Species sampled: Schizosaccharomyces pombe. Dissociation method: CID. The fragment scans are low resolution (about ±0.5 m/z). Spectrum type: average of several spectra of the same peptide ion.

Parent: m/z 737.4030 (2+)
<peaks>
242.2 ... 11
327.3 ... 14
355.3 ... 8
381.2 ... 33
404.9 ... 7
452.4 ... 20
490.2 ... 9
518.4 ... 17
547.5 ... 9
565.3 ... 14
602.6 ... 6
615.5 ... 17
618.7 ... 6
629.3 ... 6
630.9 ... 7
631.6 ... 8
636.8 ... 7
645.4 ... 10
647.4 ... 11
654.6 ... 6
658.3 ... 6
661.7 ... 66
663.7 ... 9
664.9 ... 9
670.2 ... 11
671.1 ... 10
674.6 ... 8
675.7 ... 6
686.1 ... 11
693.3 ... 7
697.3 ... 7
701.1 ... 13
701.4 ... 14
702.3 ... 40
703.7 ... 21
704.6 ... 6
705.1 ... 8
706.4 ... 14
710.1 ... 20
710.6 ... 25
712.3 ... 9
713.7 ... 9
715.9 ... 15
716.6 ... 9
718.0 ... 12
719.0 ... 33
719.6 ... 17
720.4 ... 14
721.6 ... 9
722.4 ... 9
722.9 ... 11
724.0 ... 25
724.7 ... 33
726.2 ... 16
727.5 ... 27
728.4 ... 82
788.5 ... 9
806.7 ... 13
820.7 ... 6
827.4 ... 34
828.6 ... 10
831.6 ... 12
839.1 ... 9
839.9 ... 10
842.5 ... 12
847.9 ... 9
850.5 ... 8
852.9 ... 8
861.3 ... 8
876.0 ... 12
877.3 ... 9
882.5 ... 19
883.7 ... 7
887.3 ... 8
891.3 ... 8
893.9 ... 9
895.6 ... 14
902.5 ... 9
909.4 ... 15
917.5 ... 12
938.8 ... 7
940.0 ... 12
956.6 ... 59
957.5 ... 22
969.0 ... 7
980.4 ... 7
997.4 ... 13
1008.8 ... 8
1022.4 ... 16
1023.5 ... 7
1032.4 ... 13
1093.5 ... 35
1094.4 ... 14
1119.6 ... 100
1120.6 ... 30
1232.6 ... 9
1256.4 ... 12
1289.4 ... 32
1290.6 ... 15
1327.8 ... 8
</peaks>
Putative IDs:
  LAGLYEVYIAYAK (confident)
Modified residues: none
Formula: C72H108N14O19
Share of listed intensity explained: 36%
Protein: Protein transport protein sec31 (sec31, O13637)
What each peak is: 242.2 [b3], 327.3 [a4], 355.3 [b4], 381.2 [y3], 452.4 [y4], 490.2 [a5], 518.4 [b5], 565.3 [y5], 629.3 [b6-H2O], 645.4 [y11^2], 647.4 [b6], 827.4 [y7], 828.6 [y7 M+1], 909.4 [b8], 956.6 [y8], 957.5 [y8 M+1], 1022.4 [b9], 1023.5 [b9 M+1], 1093.5 [b10], 1094.4 [b10 M+1], 1119.6 [y9], 1120.6 [y9 M+1], 1232.6 [y10], 1289.4 [y11], 1290.6 [y11 M+1], 1327.8 [b12]